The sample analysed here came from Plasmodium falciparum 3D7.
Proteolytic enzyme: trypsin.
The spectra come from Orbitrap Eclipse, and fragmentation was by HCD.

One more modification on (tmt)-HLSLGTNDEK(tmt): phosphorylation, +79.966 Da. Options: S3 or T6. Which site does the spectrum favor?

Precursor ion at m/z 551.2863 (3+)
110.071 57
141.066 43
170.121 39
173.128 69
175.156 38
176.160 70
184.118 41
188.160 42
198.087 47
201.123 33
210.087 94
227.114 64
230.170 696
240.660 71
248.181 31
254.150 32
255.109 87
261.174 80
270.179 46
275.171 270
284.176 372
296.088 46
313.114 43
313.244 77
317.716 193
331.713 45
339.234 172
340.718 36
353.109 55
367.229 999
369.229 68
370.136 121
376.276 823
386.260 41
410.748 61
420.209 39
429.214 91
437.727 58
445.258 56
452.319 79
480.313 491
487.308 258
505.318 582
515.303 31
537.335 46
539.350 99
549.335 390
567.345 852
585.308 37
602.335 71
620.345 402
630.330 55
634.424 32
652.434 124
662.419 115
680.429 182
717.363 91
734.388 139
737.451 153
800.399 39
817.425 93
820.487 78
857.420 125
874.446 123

So it is T6: (tmt)-HLSLGT(ph)NDEK(tmt). b3^2+ at 284.176, b3 at 567.345 and b4 at 680.429 will fit T6 but will not fit S3.

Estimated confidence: 0.99
What each peak is:
m/z 110.071: immonium H
m/z 173.128: int. LS-28
m/z 184.118: b1^2+
m/z 201.123: int. LS
m/z 230.170: intact tag
m/z 240.660: b2^2+
m/z 275.171: b3-18^2+
m/z 284.176: b3^2+
m/z 331.713: b4-18^2+
m/z 339.234: a1
m/z 340.718: b4^2+
m/z 367.229: b1
m/z 369.229: b5^2+
m/z 376.276: y1
m/z 410.748: b6-98^2+
m/z 429.214: y9^3+
m/z 437.727: y6-98^2+
m/z 452.319: a2
m/z 480.313: b2
m/z 487.308: y2-18
m/z 505.318: y2
m/z 539.350: a3
m/z 549.335: b3-18
m/z 567.345: b3
m/z 602.335: y3-18
m/z 620.345: y3
m/z 652.434: a4
m/z 662.419: b4-18
m/z 680.429: b4
m/z 717.363: y4-17
m/z 734.388: y4
m/z 737.451: b5
m/z 817.425: y5-98
m/z 820.487: b6-98
m/z 874.446: y6-98